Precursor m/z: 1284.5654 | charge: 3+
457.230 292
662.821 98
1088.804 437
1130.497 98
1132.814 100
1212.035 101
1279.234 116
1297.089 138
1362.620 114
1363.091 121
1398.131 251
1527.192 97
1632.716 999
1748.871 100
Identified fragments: 662.82 = y11(2+) | 1130.50 = y18(2+) | 1212.04 = y19(2+) +Y | 1297.09 = y21(2+) +GL | 1362.62 = y22(2+) +M | 1398.13 = y23(2+) +A | 1632.72 = y27(2+) | 457.23 = b4
Rank 1: LVEDMPDEQAMGLYYHEEYVDMC[Carbamidomethyl]RGPHVPNTR
Est. probability: 90%
Lower-ranked matches: nothing close
Molecular formula: C165H247N45O54S4
Precursor error: -2.7 ppm
Backbone bonds with an ion: 8 of 31
Precursor neutral mass: 3850.674 Da
Order not shown by the fragments: L1-D4, P6-Q9, G12-L13, Y15-D21, M22-R32

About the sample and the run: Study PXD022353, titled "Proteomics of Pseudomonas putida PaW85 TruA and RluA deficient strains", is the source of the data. Organism of origin: Pseudomonas putida KT2440. Conditions of this sample: strain: PaW85 (KT2440 isogenic); material: whole cells; genotype: wild type; medium: M9 glucose + casamino acids; time: mid-log phase. Enzyme: trypsin. Instrument: LTQ Orbitrap XL.